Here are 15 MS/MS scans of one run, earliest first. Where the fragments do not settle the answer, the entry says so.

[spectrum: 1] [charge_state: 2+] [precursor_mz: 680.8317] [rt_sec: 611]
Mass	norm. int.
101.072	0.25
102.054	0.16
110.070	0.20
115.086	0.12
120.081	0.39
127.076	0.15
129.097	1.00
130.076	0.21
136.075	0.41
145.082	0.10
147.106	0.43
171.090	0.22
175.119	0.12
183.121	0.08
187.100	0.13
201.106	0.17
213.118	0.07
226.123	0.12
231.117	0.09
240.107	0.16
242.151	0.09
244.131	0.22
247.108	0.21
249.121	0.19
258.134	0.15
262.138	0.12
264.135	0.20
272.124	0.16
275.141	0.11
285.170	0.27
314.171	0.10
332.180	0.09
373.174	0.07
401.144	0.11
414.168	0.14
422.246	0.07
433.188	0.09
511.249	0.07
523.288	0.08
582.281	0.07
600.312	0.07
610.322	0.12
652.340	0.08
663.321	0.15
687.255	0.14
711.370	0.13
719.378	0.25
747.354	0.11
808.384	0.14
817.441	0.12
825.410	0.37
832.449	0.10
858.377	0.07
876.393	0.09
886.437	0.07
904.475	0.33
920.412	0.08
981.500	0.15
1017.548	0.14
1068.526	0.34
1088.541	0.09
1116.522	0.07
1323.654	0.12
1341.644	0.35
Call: QYSGVNTSTFQK selected as M+1
Conf.: confident
Monoisotopic mass: 1358.6466 Da
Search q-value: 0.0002
Peak labels:
101.072  a1
120.081  imm. F
136.075  imm. Y
244.131  internal SGV
264.135  a2
422.246  y3
523.288  y4
610.322  y5
711.370  y6
808.384  y7-NH3
825.410  y7
920.412  b9-H2O
981.500  y9
1068.526  y10

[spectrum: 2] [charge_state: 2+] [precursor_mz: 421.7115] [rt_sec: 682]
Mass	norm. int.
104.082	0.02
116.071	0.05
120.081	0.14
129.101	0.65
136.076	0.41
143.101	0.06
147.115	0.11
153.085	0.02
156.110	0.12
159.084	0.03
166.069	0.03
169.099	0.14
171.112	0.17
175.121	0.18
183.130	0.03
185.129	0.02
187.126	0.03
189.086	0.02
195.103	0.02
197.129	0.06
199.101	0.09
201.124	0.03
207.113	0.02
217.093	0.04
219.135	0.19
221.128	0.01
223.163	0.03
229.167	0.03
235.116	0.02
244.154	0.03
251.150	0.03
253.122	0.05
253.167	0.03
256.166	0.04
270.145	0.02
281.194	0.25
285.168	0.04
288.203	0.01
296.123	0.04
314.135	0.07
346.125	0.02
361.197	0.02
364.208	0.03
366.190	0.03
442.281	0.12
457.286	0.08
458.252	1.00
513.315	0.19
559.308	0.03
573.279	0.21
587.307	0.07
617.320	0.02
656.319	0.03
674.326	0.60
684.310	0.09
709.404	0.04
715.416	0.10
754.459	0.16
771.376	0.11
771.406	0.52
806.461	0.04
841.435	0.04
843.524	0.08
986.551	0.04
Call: APTDPWR
Conf.: confident
Monoisotopic mass: 841.4083 Da
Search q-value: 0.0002
Termini: one end was not made by the enzyme
Peak labels:
169.099  b2
175.121  y1
270.145  b3
296.123  internal PTD-H2O
314.135  internal PTD
361.197  y2
458.252  y3
573.279  y4
656.319  y5-H2O
674.326  y5
771.376  y6

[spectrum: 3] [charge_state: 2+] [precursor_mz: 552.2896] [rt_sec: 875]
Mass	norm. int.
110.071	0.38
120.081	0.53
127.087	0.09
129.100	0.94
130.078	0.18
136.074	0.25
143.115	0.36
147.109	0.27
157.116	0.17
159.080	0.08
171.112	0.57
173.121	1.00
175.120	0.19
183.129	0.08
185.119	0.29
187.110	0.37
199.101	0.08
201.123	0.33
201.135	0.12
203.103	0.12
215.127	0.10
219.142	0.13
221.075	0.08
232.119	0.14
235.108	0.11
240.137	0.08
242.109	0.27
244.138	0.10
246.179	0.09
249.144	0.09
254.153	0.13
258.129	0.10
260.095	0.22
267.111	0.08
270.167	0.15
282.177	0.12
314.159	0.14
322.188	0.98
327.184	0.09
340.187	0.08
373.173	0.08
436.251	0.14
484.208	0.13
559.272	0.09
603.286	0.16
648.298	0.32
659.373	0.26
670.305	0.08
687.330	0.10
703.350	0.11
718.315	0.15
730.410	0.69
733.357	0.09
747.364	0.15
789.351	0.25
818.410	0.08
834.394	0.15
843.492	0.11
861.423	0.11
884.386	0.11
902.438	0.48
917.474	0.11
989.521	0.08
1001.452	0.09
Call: VAVFQEKDPA
Conf.: likely
Peak labels:
120.081  imm. F
171.112  b2
187.110  y2
559.272  y5
670.305  y6-NH3
687.330  y6
834.394  y7
917.474  b8

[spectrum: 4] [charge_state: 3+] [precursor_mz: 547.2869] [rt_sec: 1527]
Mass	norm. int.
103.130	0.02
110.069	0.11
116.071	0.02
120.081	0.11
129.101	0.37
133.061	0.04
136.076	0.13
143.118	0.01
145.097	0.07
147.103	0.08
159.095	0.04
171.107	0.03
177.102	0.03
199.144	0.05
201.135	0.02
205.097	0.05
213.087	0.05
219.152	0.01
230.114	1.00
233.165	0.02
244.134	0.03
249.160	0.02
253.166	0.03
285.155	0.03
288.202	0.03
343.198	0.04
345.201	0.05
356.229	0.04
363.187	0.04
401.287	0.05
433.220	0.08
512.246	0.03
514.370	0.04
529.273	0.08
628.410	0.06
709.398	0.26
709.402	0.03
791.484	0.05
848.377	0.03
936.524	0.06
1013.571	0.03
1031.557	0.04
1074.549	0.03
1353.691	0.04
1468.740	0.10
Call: LKDEQSM(+15.99)YNLIIR selected as M+1
Conf.: likely
Peak labels:
136.076  imm. Y
288.202  y2
401.287  y3
514.370  y4
628.410  y5
791.484  y6
848.377  b7

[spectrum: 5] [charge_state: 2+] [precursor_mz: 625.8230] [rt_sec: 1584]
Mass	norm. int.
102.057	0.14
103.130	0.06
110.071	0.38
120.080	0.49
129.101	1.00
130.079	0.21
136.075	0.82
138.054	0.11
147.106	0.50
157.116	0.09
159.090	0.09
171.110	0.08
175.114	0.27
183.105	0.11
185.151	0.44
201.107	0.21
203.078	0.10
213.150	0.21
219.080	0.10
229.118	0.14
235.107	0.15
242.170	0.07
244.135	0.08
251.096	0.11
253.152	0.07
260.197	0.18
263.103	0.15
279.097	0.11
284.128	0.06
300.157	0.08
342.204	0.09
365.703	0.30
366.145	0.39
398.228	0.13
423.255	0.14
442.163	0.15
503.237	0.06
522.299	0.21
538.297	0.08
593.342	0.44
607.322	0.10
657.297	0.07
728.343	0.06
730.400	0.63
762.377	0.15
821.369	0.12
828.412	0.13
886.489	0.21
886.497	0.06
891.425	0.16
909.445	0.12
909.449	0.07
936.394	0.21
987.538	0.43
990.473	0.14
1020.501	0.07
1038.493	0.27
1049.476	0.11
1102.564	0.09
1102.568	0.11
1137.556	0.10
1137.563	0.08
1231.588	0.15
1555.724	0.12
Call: IVEFHSDYIK
Conf.: probable
Monoisotopic mass: 1249.6343 Da
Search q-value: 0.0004
Termini: one end was not made by the enzyme
Peak labels:
110.071  imm. H
120.080  imm. F
129.101  y1-H2O
136.075  imm. Y
260.197  y2
342.204  b3
423.255  y3
538.297  y4
762.377  y6
891.425  y7-H2O
909.445  y7
1038.493  y8
1137.556  y9

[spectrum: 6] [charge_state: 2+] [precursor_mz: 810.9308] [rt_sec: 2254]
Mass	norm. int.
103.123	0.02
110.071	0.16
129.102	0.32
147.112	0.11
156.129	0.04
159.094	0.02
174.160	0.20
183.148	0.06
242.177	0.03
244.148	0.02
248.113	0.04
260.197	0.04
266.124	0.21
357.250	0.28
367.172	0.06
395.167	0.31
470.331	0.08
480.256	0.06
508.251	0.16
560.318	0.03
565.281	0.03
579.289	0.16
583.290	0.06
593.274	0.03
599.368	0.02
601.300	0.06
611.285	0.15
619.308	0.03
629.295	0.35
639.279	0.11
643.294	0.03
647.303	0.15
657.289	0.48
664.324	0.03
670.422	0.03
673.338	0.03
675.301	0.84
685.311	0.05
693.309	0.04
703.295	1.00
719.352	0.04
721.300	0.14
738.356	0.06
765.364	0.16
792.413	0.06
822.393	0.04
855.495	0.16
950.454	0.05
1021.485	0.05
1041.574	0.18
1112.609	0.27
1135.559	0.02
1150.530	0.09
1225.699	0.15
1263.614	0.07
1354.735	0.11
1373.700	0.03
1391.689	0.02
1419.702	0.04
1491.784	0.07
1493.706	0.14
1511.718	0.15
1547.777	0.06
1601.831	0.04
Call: AGHEIAWGQAELPLK selected as M+1
Conf.: confident
Monoisotopic mass: 1618.8467 Da
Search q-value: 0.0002
Peak labels:
110.071  imm. H
129.102  y1-H2O
147.112  y1
159.094  imm. W
248.113  b3-H2O
260.197  y2
266.124  b3
357.250  y3
367.172  a4
395.167  b4
470.331  y4
480.256  a5
508.251  b5
579.289  b6
765.364  b7
822.393  b8
855.495  y8
950.454  b9
1021.485  b10
1041.574  y9
1112.609  y10
1150.530  b11
1225.699  y11
1263.614  b12
1354.735  y12
1491.784  y13

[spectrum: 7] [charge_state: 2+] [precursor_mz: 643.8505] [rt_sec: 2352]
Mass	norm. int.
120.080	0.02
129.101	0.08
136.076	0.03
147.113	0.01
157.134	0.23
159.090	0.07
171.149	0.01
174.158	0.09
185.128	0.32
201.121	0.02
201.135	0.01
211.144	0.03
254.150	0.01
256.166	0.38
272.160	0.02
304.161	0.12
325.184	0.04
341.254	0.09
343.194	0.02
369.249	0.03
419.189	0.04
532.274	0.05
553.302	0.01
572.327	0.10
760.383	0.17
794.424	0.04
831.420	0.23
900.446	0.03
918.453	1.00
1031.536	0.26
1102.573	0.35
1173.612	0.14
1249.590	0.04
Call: IAAISADLIDER
Conf.: confident
Monoisotopic mass: 1285.6878 Da
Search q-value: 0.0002
Termini: one end was not made by the enzyme
Peak labels:
157.134  a2
185.128  b2
201.121  internal IS
254.150  internal AIS-H2O
256.166  b3
272.160  internal AIS
304.161  y2
341.254  a4
369.249  b4
419.189  y3
532.274  y4
760.383  y6
831.420  y7
900.446  y8-H2O
918.453  y8
1031.536  y9
1102.573  y10
1173.612  y11

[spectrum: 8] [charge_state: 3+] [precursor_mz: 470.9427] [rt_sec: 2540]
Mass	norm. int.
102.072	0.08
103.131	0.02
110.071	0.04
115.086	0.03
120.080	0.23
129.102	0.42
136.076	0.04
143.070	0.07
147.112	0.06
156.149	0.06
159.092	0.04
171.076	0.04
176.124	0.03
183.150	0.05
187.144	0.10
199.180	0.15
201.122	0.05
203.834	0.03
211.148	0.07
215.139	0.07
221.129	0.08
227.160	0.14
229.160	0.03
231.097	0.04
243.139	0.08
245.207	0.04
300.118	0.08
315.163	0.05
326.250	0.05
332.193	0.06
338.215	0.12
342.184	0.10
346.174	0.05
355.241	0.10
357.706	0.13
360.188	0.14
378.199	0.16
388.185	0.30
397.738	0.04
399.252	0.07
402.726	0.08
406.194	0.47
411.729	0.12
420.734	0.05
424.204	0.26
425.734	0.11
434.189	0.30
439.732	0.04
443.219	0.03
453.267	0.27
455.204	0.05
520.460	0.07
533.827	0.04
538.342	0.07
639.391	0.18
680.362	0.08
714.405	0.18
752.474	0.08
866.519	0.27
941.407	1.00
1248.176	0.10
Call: ITESINITHLLR selected as M+1
Conf.: probable
Monoisotopic mass: 1408.8038 Da
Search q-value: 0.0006
Peak labels:
110.071  imm. H
187.144  a2
215.139  b2
533.827  y9^2
538.342  y4
639.391  y5
752.474  y6
866.519  y7

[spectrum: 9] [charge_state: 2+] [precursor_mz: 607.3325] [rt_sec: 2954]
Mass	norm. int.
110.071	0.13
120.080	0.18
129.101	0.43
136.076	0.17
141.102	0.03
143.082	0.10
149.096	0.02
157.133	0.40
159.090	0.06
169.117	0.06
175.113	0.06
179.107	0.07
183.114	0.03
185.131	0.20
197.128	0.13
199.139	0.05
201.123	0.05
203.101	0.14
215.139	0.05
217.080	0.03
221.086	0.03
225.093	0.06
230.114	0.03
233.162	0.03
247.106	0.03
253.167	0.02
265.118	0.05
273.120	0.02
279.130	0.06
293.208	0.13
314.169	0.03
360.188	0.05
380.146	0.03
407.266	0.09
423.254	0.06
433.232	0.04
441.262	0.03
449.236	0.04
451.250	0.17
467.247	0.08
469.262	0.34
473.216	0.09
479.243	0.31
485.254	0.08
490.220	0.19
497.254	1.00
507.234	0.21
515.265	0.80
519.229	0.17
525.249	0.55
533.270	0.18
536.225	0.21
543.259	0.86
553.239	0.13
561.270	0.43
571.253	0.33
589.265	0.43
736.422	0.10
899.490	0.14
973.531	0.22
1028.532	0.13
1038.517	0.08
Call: ALEYTDIFIK selected as M+1
Conf.: possible
Peak labels:
120.080  imm. F
129.101  y1-H2O
136.076  imm. Y
157.133  a2
185.131  b2
314.169  b3
407.266  y3
736.422  y6
899.490  y7
1028.532  y8

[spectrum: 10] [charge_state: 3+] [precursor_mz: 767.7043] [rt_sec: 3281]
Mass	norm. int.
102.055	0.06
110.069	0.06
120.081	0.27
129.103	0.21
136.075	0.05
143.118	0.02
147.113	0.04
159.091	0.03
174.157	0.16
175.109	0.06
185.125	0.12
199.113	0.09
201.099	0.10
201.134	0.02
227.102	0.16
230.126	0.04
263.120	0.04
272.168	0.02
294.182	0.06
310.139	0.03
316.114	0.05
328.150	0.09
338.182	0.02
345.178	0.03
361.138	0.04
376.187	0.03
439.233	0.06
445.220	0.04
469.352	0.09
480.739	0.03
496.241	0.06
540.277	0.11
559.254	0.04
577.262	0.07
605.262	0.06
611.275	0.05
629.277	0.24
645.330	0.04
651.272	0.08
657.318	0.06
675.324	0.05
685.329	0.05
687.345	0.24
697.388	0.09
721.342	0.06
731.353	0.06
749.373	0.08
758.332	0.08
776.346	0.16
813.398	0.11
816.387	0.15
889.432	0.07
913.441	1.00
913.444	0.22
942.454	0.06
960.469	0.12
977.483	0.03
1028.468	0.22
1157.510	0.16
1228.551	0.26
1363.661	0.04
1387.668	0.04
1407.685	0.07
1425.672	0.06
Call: IAPETSVDFIAEDPEFTTYR
Conf.: confident
Monoisotopic mass: 2300.0849 Da
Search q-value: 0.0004
Termini: one end was not made by the enzyme
Peak labels:
102.055  imm. E
120.081  imm. F
136.075  imm. Y
185.125  b2
227.102  internal PE
310.139  internal PET-H2O
316.114  internal AED
328.150  internal PET
338.182  y2
376.187  internal DFI
439.233  y3
540.277  y4
629.277  internal PETSVD
687.345  y5
813.398  b8
816.387  y6
913.441  y7
942.454  b9-H2O
960.469  b9
1028.468  y8
1157.510  y9
1228.551  y10

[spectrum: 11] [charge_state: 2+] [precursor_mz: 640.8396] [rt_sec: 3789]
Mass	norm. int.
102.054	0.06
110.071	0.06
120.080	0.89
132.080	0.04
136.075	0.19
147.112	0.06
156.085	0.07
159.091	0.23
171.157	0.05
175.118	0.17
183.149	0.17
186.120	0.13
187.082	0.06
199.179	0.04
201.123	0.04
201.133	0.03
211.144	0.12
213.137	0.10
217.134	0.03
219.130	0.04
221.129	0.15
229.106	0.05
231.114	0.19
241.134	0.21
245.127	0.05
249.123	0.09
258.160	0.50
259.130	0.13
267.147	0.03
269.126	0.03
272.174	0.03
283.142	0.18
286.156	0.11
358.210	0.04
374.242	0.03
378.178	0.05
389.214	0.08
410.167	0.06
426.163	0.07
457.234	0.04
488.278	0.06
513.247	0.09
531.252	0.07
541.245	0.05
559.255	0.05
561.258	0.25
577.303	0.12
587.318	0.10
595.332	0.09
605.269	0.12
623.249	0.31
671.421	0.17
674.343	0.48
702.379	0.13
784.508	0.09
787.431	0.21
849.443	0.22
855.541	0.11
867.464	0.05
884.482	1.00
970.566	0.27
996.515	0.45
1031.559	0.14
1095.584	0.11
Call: FTFPIIGDVDR selected as M+1
Conf.: confident
Monoisotopic mass: 1278.6608 Da
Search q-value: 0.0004
Peak labels:
120.080  imm. F
175.118  y1
221.129  a2
231.114  b2-H2O
249.123  b2
358.210  internal FPI
378.178  b3-H2O
389.214  y3
561.258  y5
674.343  y6
787.431  y7
867.464  y8-NH3
884.482  y8
1031.559  y9

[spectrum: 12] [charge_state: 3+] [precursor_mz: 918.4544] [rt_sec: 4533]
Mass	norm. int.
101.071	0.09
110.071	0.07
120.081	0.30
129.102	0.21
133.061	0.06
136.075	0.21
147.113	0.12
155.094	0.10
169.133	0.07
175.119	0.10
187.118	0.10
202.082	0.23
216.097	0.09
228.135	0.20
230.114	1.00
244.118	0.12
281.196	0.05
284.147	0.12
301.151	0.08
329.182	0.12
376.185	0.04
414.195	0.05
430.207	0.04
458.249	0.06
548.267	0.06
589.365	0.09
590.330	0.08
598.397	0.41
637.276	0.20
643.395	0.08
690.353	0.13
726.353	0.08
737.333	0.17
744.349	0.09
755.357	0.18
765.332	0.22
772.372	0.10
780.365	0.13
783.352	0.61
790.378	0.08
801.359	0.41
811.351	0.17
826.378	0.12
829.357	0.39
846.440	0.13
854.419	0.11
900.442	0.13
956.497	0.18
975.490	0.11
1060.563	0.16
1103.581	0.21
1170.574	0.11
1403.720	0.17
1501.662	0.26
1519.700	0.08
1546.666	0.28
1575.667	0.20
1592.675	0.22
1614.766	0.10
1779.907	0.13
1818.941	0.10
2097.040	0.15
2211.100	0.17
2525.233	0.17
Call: NLGEQN(+0.98)GFIAFTKDELEGVSEDVIK
Conf.: likely
Next best: NLGEQ(+0.98)NGFIAFTKDELEGVSEDVIK - unlikely
Peak labels (first sequence):
101.071  imm. Q
120.081  imm. F
129.102  y1-H2O
147.113  y1
228.135  b2
414.195  b4
690.353  y6
846.440  y8
975.490  y9
1170.574  y21^2
1403.720  b13-H2O
1519.700  b14-NH3
1779.907  y16
2097.040  y19

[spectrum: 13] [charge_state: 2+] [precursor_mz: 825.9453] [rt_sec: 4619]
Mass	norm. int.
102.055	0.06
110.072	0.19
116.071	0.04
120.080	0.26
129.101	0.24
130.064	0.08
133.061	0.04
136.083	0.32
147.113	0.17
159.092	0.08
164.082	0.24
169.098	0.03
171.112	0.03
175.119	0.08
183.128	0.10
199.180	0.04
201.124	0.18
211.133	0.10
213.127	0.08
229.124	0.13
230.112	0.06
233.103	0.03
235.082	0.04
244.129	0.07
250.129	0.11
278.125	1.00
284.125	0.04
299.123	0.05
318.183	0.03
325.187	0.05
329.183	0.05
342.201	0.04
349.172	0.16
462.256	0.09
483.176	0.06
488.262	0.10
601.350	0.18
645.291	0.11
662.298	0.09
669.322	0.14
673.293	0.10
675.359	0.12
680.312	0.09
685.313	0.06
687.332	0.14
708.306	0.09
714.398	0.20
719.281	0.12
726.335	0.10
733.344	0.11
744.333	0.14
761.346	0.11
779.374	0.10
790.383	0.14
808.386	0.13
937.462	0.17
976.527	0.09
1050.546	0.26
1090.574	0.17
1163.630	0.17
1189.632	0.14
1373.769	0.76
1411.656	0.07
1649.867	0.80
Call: (+26.02)-HNPLILFDNVISDK
Conf.: probable
Monoisotopic mass: 1649.8777 Da
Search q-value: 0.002
Peak labels:
110.072  imm. H
120.080  imm. F
129.101  y1-H2O
147.113  y1
164.082  b1
201.124  internal IS
244.129  y2-H2O
250.129  a2
278.125  b2
325.187  internal NPL
349.172  y3
462.256  y4
488.262  b4
601.350  b5
937.462  y8
976.527  b8
1050.546  y9
1090.574  b9
1163.630  y10
1189.632  b10
1373.769  y12

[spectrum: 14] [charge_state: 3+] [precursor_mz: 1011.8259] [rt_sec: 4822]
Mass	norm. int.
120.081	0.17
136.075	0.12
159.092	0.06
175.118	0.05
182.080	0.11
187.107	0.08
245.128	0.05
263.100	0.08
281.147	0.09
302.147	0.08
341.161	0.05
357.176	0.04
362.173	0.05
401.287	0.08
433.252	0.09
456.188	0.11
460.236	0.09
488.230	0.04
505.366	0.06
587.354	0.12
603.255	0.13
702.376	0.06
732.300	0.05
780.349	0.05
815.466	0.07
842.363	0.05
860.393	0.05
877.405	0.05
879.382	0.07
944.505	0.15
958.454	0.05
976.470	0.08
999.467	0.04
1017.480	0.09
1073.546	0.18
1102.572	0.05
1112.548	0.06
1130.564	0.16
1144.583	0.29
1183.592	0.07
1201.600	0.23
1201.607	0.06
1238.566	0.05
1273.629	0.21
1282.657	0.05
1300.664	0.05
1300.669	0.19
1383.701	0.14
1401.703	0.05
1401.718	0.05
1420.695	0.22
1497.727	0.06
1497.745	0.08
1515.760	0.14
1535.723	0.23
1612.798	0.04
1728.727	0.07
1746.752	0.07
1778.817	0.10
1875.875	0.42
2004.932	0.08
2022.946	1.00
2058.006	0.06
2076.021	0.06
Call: ENLFFTHQLAVTNPVSNYTTNVFDVY
Conf.: probable
Monoisotopic mass: 3032.4556 Da
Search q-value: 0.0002
Termini: one end was not made by the enzyme
Peak labels:
120.081  imm. F
136.075  imm. Y
182.080  y1
281.147  y2
357.176  b3
362.173  internal VFD
958.454  y8
999.467  b8-H2O
1017.480  b8
1102.572  a9
1112.548  b9-H2O
1130.564  b9
1183.592  b10-H2O
1201.600  b10
1282.657  b11-H2O
1300.669  b11
1383.701  b12-H2O
1401.718  b12
1497.745  b13-H2O
1515.760  b13
2058.006  b18-H2O
2076.021  b18

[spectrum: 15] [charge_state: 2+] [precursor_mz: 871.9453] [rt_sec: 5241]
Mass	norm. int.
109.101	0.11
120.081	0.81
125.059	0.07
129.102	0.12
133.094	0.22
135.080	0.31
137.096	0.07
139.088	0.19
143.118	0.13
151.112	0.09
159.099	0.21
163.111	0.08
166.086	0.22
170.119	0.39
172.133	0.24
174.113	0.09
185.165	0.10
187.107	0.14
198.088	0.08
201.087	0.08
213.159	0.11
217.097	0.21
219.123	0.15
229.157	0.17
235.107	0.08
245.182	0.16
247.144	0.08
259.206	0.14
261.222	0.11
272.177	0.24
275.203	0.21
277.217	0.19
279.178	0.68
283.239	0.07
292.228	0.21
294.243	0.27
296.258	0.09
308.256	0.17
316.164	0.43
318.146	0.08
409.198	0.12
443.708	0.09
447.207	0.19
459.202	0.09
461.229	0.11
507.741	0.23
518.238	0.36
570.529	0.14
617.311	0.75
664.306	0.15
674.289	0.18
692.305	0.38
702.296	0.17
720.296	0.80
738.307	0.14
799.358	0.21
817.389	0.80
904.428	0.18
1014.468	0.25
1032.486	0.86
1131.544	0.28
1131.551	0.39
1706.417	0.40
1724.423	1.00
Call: W(+15.99)IMAVAESQVFSVLF
Conf.: likely
Next best: WIM(+15.99)AVAESQVFSVLF - unlikely
These differ only in where the modification sits.
Peak labels (first sequence):
120.081  imm. F
166.086  y1
316.164  b2
447.207  b3
518.238  b4
617.311  b5
817.389  b7
904.428  b8
1014.468  b9-H2O
1032.486  b9
1131.551  b10

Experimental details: Proteolysis: trypsin.